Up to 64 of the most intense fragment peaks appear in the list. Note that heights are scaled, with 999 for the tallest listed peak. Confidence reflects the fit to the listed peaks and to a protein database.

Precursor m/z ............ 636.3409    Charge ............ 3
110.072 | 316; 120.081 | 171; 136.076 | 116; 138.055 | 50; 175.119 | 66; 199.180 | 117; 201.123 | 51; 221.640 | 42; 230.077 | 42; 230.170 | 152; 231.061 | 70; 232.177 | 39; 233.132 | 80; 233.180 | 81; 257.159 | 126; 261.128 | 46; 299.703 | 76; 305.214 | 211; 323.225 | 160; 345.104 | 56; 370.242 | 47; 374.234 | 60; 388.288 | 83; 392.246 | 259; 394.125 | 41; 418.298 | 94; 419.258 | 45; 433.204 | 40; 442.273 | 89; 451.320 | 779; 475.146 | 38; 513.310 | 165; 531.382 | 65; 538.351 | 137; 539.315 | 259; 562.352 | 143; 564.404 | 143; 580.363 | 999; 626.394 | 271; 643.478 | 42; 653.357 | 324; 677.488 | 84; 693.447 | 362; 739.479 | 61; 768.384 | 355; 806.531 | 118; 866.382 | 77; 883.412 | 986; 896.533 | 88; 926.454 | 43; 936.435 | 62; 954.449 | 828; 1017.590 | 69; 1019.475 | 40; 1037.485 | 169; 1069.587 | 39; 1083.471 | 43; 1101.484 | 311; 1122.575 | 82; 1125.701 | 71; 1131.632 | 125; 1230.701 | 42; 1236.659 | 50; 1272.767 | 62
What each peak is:
451.32 y1 +K(+304.21)
580.36 y2 +E
693.45 y3 +I
806.53 y4 +L
392.25 b1 +(+304.21)-S
539.32 b2 +F
653.36 b3 +N
768.38 b4 +D
883.41 b5 +D
954.45 b6 +A
1101.48 b7 +M(+15.99)
562.35 y2-18
866.38 b5-17
936.44 b6-18
1037.49 b7-64
1083.47 b7-18
926.45 a6
230.08 internal-ND
231.06 internal-DD
233.13 internal-M(+15.99)L-28
261.13 internal-M(+15.99)L
345.10 internal-NDD
120.08 imm(F)
305.21 cleaved tag
Peptide call: (+304.21)-SFNDDAM(+15.99)LIEK(+304.21) (99%)
Mods: a TMTpro tag on the N-terminus, oxidation on M7 and a TMTpro tag on K11
Chemical formula: C71[13C]14H137N15[15N]4O27S
Precursor error: +0.3 ppm
Share of listed intensity explained: 66%
Backbone bonds with an ion: 10 of 10
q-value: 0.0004
Protein match: Methylcrotonoyl-CoA carboxylase subunit alpha, mitochondrial (MCCC1, A0A9F2KUX8)
Position in protein: 174-184
Precursor neutral mass: 1906.001 Da
Order not shown by the fragments: none

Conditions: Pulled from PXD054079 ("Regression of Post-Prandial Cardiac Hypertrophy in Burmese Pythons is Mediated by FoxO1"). The biological source of the sample is Python bivittatus. Sample conditions: material: heart ventricle tissue; mixed: pooled feeding timepoints (TMT multiplex). Enzymatic digestion was performed using trypsin. The instrument used was Q Exactive HF-X. The peak lists were processed by MaxQuant, which moves fragments of known charge to their 1+ m/z.